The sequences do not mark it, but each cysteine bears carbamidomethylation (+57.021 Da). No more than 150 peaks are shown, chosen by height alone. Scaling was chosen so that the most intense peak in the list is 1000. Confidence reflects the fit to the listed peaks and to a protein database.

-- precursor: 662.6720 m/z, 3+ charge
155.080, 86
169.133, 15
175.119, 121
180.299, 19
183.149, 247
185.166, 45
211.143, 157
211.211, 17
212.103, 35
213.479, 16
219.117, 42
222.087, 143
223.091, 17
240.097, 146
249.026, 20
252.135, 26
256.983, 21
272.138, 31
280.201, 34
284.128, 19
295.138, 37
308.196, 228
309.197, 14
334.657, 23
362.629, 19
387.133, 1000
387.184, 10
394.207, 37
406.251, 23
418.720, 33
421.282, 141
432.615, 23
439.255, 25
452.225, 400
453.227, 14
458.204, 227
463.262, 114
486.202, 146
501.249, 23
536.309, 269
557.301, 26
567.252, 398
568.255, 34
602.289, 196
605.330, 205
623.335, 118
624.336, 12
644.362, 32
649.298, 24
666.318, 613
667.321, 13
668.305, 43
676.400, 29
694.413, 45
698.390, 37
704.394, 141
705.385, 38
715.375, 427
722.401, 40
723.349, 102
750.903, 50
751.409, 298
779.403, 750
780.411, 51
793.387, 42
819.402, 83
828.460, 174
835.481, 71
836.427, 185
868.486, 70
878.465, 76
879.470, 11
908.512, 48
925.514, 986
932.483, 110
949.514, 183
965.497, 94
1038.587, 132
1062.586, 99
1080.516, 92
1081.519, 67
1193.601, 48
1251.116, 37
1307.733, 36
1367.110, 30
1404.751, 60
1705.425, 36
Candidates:
- [Glu->pyro-Glu]-EQM[Oxidation]VPPLLDSVLVDYNR: leaning
Precursor neutral mass: 1984.994 Da
Peaks accounted for:
y1	175.12
y3	452.23
y4	567.25
y4(2+)	284.13
y5	666.32
y6	779.40
y7	878.47
y8	965.50
y9	1080.52
y10	1193.60
y13(2+)	750.90
b2	240.10
b3	387.13
b4	486.20
b7	793.39
y2-17	272.14
y5-17	649.30
b2-18	222.09
a2	212.10
a4	458.20
int PL-28	183.15
int PL	211.14
int PPL	308.20
int PPLL	421.28
int PLLD	439.26
int PPLLD	536.31
int PPLLDS	623.34
b2-18 13C	223.09
int PPL 13C	309.20
y3 13C	453.23
y4 13C	568.26
int PPLLDS 13C	624.34
y5 13C	667.32
y6 13C	780.41
y7 13C	879.47
y9 13C	1081.52

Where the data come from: The sample was taken from Sordaria macrospora. Experimental condition: strain: R19027 (wild type); genotype: wild type; genome: PRJNA391581; material: mycelium; time: 7 days; medium: BMM liquid medium; method: trypsin digestion, pH 8. Cleaved with trypsin.